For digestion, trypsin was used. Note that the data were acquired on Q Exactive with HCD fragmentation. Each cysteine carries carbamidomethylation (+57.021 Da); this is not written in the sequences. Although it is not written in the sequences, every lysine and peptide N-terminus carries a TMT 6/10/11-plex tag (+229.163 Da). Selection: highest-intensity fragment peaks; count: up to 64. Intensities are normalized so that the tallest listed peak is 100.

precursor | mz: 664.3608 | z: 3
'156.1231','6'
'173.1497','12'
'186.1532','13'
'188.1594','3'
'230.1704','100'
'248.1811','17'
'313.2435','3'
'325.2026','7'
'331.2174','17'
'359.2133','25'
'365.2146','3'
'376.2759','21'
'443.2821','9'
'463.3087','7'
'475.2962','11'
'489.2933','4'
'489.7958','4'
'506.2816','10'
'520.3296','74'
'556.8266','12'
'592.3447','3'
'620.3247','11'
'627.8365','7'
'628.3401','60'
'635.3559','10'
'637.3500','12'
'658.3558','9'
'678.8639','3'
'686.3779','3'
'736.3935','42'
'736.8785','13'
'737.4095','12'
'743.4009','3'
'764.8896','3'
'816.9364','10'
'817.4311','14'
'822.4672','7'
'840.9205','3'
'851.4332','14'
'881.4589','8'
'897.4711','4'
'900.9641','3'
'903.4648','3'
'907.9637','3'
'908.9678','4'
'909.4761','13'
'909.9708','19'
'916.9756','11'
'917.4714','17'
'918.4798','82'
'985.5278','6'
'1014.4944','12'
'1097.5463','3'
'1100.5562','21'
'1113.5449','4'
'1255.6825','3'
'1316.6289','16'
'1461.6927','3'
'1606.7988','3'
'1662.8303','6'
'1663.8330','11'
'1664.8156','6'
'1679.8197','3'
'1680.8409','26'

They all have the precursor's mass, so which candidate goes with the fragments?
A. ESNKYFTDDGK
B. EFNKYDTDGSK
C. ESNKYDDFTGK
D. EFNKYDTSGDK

The peptide is EFNKYDTDGSK (B). Matching b and y ions: 3 for A, 17 for B, 3 for C and 15 for D.

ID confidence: 99%
Fragment ions: 376.2759 (y1 +K), 463.3087 (y2 +S), 520.3296 (y3 +G), 635.3559 (y4 +D), 851.4332 (y6 +DT), 1014.4944 (y7 +Y), 686.3779 (y8^2 +K), 743.4009 (y9^2 +N), 816.9364 (y10^2 +F), 359.2133 (b1 +E), 506.2816 (b2 +F), 620.3247 (b3 +N), 489.2933 (b4^2 +K), 1255.6825 (b6 +YD), 628.3401 (b6^2), 678.8639 (b7^2 +T), 764.8896 (b9^2 +DG), 331.2174 (a1), 658.3558 (p-18^3), 230.1704 (whole tag), 489.7958 (b4^2+i), 817.4311 (y10^2+i)